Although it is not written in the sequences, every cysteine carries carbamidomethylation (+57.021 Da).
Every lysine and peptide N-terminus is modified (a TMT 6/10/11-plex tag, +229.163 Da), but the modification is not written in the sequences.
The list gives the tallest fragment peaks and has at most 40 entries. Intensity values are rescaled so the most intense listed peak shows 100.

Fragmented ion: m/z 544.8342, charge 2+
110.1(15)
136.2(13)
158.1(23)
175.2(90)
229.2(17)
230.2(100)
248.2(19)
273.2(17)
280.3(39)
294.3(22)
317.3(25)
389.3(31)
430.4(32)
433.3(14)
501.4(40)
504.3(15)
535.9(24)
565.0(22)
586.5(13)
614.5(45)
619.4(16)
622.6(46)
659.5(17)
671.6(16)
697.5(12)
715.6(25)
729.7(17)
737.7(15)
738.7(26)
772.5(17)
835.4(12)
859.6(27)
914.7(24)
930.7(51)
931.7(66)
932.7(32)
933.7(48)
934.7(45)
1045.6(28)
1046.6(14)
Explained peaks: 175.2: y1, 659.5: y6, 772.5: y7, 317.3: b1, 430.4: b2, 501.4: b3, 614.5: b4, 715.6: b5, 914.7: b7, 158.1: y1-NH3, 697.5: b5-H2O, 586.5: a4, 229.2: y2-NH3 or y4-H2O^2, 535.9: precursor-H2O^2
Peptide call: SIALTQAR
Confidence: strong, 90%
Modifications: only the fixed ones; Calculated monoisotopic mass: 1087.6552 Da; Precursor mass error: -1.3 ppm; Share of listed intensity explained: 35%

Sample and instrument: The material is from Homo sapiens. Protease for the digest: trypsin. Instrument and fragmentation method: Orbitrap Fusion, HCD. The fragment scans are low resolution (about ±0.5 m/z).